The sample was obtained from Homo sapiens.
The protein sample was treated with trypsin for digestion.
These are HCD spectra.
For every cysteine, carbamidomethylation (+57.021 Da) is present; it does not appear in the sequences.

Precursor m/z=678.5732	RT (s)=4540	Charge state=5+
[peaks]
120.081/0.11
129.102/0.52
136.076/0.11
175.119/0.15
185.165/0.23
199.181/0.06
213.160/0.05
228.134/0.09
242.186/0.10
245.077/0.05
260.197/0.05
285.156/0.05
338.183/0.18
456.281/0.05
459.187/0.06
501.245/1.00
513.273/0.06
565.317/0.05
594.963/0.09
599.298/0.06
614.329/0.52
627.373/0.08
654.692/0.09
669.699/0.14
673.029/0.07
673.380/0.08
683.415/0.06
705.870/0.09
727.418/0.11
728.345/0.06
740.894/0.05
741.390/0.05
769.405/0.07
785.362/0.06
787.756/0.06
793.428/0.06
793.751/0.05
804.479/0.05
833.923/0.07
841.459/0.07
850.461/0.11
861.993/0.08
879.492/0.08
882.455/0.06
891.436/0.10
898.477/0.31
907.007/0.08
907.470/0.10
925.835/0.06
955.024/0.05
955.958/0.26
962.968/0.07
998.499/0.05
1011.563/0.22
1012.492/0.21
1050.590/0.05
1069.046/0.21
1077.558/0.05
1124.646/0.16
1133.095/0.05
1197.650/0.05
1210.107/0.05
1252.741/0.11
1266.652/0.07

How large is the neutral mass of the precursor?
A neutral mass of 3387.830 Da follows from (m/z − 1.00728) × 5.

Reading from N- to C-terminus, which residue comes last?
Residue: arginine (R).

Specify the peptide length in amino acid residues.
The peptide is 29 residues long.

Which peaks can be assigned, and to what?
120.081 -> imm(F) | 136.076 -> imm(Y) | 175.119 -> y1 | 185.165 -> a2 | 213.160 -> b2 | 228.134 -> internal-NL | 242.186 -> internal-LK | 245.077 -> internal-ED | 285.156 -> internal-IGN | 338.183 -> y2 | 456.281 -> b4 | 501.245 -> y3 | 513.273 -> b14^3 | 614.329 -> y4 | 683.415 -> y11^2 | 727.418 -> y5 | 740.894 -> b13^2 | 741.390 -> b13^2 iso1 | 769.405 -> b14^2 | 793.428 -> b21^3 | 804.479 -> y13^2 | 833.923 -> b15^2 | 841.459 -> y6 | 861.993 -> y14^2 | 891.436 -> b16^2 | 898.477 -> y7 | 925.835 -> b25^3 | 955.024 -> y16^2 | 955.958 -> b17^2 | 1011.563 -> y8 | 1012.492 -> b18^2 | 1050.590 -> b9 | 1069.046 -> b19^2 | 1124.646 -> y9 | 1133.095 -> b20^2 | 1252.741 -> y10

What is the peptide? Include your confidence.
VLKDSLHEKFPDAGEDELLKIIGNLLYYR
Chance of being right: 0.99